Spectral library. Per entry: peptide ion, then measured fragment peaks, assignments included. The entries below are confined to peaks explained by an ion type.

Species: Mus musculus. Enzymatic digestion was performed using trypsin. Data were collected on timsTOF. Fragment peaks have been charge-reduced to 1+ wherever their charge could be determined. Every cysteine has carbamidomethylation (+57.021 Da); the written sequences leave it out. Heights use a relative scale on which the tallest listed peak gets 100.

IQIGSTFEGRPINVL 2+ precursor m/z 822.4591
	120.081/19 <F immonium>
	132.102/2 <y1>
	143.118/5 <IG-CO internal>
	171.113/6 <IG internal>
	183.148/4 <PI-CO internal>
	186.123/7 <NV-CO internal>
	200.139/2 <IN-CO internal>
	211.144/3 <PI internal>
	214.118/7 <NV internal>
	214.154/8 <a2>
	225.123/20 <b2-NH3>
	228.134/6 <IN internal>
	242.150/100 <b2>
	249.123/3 <TF internal>
	277.118/4 <FE internal>
	299.170/4 <QIG internal>
	325.187/5 <PIN internal>
	355.233/6 <b3>
	386.203/3 <QIGS internal>
	424.258/3 <PINV internal>
	555.351/4 <y5>
	768.472/22 <y7>
	897.517/15 <y8>
	1044.585/23 <y9>
	1089.575/5 <b10>
	1145.632/17 <y10>
	1232.663/17 <y11>
	1271.683/6 <y12-H2O>
	1289.685/68 <y12>
	1299.707/3 <b12>
	1384.748/4 <y13-H2O>
	1402.767/68 <y13>
	1512.818/5 <b14>
Chance of being right: 98%

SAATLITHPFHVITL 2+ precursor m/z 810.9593
	120.081/73 <F immonium>
	131.082/15 <a2>
	159.076/33 <b2>
	212.103/6 <b3-H2O>
	215.139/31 <y2-H2O>
	226.119/16 <AAT-H2O internal>
	230.114/19 <b3>
	233.148/19 <y2>
	244.129/10 <AAT internal>
	313.152/19 <b4-H2O>
	331.163/22 <b4>
	382.188/13 <HPF internal>
	426.238/26 <b5-H2O>
	444.248/15 <b5>
	481.256/12 <PFHV internal>
	557.326/8 <b6>
	579.806/7 <b11-H2O^2>
	594.344/7 <PFHVI internal>
	629.340/7 <b12-H2O^2>
	777.433/7 <b8-H2O>
	826.493/13 <y7>
	945.538/15 <y8-H2O>
	1039.557/13 <b10>
	1064.578/11 <y9>
	1148.621/44 <a11>
	1176.617/100 <b11>
	1177.660/11 <y10>
	1275.687/30 <b12>
Chance of being right: 99%

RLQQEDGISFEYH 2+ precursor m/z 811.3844
	120.081/16 <F immonium>
	136.076/24 <Y immonium>
	156.077/100 <y1>
	207.113/3 <SF-CO internal>
	214.155/1 <LQ-CO internal>
	235.106/3 <SF internal>
	242.150/2 <LQ internal>
	258.145/1 <GIS internal>
	277.119/3 <FE internal>
	301.130/9 <y2-H2O>
	319.140/36 <y2>
	364.150/3 <SFE internal>
	398.250/2 <b3>
	430.172/4 <y3-H2O>
	448.183/5 <y3>
	505.260/3 <b9-H2O^2>
	595.253/3 <y4>
	655.352/2 <b5>
	682.279/5 <y5>
	753.352/2 <b6-NH3>
	770.380/18 <b6>
	802.386/4 <p-H2O^2>
	827.402/6 <b7>
	852.385/3 <y7>
	912.489/6 <a8>
	940.486/10 <b8>
	1009.504/6 <b9-H2O>
	1027.514/13 <b9>
	1146.598/4 <a10>
	1174.585/9 <b10>
	1275.634/13 <a11>
	1286.594/2 <b11-NH3>
	1303.629/49 <b11>
	1438.695/14 <a12>
	1466.692/29 <b12>
	1621.764/76 <p>
Chance of being right: 99%